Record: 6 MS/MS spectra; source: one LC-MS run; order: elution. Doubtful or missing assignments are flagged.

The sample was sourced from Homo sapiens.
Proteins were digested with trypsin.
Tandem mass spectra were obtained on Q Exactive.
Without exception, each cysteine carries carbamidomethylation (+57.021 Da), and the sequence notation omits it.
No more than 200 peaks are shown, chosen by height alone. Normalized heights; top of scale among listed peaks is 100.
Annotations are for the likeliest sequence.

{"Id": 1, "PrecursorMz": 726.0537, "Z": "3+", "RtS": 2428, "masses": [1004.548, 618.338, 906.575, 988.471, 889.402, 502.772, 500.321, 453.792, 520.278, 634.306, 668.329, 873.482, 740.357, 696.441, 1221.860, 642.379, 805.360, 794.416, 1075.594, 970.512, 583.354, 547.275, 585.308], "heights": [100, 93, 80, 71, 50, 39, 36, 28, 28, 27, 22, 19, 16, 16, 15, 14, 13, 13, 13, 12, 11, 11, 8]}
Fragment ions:
m/z 1004.548: y8
m/z 906.575: y8-H3PO4
m/z 988.471: b9
m/z 889.402: b8
m/z 502.772: y8 2+
m/z 500.321: y4
m/z 453.792: y8-H3PO4 2+
m/z 696.441: y6-H3PO4
m/z 794.416: y6
m/z 1075.594: y9
m/z 583.354: y5-H3PO4
m/z 585.308: b5-NH3
Putative peptide: FTKPQDGDVIAPLIT(ph)PQKK
Probability: 0.90
Matched intensity: 63% | Bond coverage: 6 of 18 | Order not fixed by the main ion series: F1-D8, P12-L13, I14-T15, P16-K19

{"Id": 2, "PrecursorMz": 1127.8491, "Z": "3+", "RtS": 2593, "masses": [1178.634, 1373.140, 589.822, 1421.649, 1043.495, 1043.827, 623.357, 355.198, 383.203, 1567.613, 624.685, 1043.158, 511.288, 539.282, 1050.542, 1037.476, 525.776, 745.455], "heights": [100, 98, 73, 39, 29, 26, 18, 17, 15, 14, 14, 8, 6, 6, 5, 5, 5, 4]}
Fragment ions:
m/z 1178.634: y10
m/z 1373.140: y26-H3PO4 2+
m/z 589.822: y10 2+
m/z 623.357: y5
m/z 511.288: a6
m/z 539.282: b6
Putative peptide: GVPN(deam)GIPAEDSEQLAS(ph)GQEAGDPGCLKPLHEK
Probability: 0.60

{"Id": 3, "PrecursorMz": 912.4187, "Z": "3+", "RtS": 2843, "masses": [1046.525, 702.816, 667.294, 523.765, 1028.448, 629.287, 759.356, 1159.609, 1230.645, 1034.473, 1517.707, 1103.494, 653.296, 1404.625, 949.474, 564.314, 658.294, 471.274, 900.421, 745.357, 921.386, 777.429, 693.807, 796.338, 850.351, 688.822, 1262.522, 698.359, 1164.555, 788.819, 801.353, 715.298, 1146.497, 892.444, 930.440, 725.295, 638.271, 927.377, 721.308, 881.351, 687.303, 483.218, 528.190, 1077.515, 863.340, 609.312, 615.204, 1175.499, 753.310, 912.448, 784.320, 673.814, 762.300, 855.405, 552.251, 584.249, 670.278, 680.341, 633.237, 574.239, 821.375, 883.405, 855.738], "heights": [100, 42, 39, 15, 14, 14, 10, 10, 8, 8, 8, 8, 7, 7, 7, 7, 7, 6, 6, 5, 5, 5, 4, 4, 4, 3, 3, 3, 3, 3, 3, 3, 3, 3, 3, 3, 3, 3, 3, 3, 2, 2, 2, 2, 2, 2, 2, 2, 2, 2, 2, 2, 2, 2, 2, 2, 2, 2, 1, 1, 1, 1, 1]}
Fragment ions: no ion series assigned
Putative peptide: no confident match

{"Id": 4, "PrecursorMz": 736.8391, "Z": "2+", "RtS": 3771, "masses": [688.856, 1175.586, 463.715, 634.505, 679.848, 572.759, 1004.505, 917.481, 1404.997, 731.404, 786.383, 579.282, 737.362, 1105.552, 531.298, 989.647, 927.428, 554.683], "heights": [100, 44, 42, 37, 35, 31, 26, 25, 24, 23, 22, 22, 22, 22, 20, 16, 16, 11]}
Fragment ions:
m/z 572.759: b11-H3PO4 2+
m/z 1004.505: y9
m/z 917.481: y8
m/z 731.404: y6
m/z 1105.552: y10
m/z 531.298: y4
Putative peptide: S(ph)LSTSGESLYHVL
Probability: 0.80
Next best: SLS(ph)TSGESLYHVL, 0.20
Positional isomers that this scan does not fully resolve.

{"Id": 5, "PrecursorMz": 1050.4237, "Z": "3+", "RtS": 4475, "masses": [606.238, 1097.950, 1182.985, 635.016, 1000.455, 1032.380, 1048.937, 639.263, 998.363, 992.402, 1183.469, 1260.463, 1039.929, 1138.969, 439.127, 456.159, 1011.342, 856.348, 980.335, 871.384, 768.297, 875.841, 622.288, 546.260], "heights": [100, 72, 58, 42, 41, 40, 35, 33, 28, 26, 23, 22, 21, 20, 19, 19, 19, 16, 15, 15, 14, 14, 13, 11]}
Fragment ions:
m/z 606.238: b5
m/z 1097.950: b19 2+
m/z 1182.985: b21 2+
m/z 1032.380: b18-H2O 2+
m/z 639.263: internal PPAEED
m/z 992.402: b18-H3PO4 2+
m/z 1138.969: b20-NH3 2+
m/z 439.127: y3-NH3
m/z 456.159: y3
m/z 856.348: y7
m/z 871.384: b8
m/z 768.297: y6-NH3
m/z 875.841: b15 2+
Putative peptide: GRS(ph)PQPPAEEDEDDFDDTLVAIDTYNC
Probability: 0.90
Matched intensity: 62% | Bond coverage: 7 of 26 | Order not fixed by the main ion series: G1-Q5, P6-A8, E9-F15, D16-L19, I22-T24, Y25-C27

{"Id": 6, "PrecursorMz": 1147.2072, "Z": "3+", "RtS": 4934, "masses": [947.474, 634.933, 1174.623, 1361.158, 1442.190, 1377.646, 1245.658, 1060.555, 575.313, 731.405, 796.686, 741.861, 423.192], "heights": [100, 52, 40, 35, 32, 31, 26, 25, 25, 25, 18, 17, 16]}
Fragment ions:
m/z 947.474: y9
m/z 1174.623: y11
m/z 1442.190: y28-H3PO4 2+
m/z 1245.658: y12
m/z 1060.555: y10
m/z 575.313: y5
m/z 731.405: y7
Putative peptide: SLEQYDQVLDGAHGAS(ph)LTDLANLSEGVSLAER picked at isotope +1
Probability: 0.20
Next best: SLEQYDQVLDGAHGASLT(ph)DLANLSEGVSLAER picked at isotope +1, 0.20; S(ph)LEQYDQVLDGAHGASLTDLANLSEGVSLAER picked at isotope +1, 0.10; SLEQY(ph)DQVLDGAHGASLTDLANLSEGVSLAER picked at isotope +1, 0.10
Positional isomers that this scan does not fully resolve.